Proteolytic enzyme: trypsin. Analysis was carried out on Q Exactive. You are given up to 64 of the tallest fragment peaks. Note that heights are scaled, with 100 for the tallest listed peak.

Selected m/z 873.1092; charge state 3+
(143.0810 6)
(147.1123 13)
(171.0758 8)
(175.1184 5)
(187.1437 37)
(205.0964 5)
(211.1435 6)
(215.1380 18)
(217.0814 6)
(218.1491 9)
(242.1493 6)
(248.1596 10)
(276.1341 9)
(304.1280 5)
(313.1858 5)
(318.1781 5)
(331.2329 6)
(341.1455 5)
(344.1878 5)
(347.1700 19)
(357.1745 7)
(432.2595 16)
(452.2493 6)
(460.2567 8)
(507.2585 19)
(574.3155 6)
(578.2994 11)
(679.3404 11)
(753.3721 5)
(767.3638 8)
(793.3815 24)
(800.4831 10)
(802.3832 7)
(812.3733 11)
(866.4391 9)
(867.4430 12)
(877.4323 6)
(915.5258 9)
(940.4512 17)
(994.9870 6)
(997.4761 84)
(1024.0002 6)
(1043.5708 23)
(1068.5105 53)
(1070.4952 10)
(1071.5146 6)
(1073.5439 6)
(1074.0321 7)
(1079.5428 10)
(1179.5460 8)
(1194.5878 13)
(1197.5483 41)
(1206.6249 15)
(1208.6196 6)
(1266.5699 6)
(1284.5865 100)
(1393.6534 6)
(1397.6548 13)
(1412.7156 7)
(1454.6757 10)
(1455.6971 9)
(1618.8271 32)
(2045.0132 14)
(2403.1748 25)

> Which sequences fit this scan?
TLEQTGHVSSENKYQDILNEIAK, 99%

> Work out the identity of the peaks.
147.1123 (y1); 187.1437 (a2); 215.1380 (b2); 218.1491 (y2); 331.2329 (y3); 344.1878 (b3); 357.1745 (int QDI); 574.3155 (y5); 767.3638 (b7); 800.4831 (y7); 866.4391 (b8); 867.4430 (parent-NH3^3); 915.5258 (y8); 1043.5708 (y9); 1073.5439 (y19^2); 1206.6249 (y10); 1266.5699 (b12-NH3); 1393.6534 (b13-H2O); 2045.0132 (y18); 2403.1748 (y21)

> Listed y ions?
y1, y2, y3, y5, y7, y8, y9, y10, y18, y19 and y21.

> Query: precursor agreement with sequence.
Error +1.0 ppm vs. calculated m/z 873.1083.